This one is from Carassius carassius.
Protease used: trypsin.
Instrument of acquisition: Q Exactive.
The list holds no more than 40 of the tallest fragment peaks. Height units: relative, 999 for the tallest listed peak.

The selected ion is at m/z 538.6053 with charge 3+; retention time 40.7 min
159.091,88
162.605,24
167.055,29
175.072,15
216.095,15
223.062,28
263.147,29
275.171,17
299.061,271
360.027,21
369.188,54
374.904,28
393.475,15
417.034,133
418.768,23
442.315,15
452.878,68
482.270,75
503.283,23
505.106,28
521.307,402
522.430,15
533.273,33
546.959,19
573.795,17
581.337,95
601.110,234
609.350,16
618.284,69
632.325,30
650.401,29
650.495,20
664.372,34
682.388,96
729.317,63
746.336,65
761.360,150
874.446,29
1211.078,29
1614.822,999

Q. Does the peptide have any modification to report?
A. Modifications to report: none.

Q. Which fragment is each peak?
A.
y2 +QK 275.171
y5 +DNN 618.284
y6 +Q 746.336
b3 +RPD 369.188
b4 +L 482.270
b5 +V 581.337
b6 +T 682.388
y6-NH3 729.317
b6-H2O 664.372
immonium W 159.091

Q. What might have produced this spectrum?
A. RPDLVTWQDNNQK
Est. probability: 0.99
Could also be: n/a

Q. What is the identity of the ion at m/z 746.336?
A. The identity of the m/z 746.336 peak is y6: the last 6 residues (QDNNQK), charge 1+.

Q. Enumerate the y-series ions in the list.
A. y2, y5 and y6.

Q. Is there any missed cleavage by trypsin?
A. None were missed.

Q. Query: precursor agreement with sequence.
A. Referenced to the computed m/z of 538.6059, the error is -1.1 ppm.